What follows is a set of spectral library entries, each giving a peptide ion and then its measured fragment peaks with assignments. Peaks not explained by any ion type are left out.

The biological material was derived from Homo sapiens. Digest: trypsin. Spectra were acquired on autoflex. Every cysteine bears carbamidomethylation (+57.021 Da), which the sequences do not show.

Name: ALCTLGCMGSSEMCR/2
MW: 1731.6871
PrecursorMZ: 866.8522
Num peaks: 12
446.205 51 b4
559.291 51 b5
769.298 39 y6
774.791 24 y13²⁺
775.292 40 y13²⁺ isotope
776.344 24 b7
826.319 64 y7
957.360 50 y8
1117.394 46 y9
1174.413 100 y10
1287.503 18 y11
1288.497 22 y11 isotope
Probability: 99%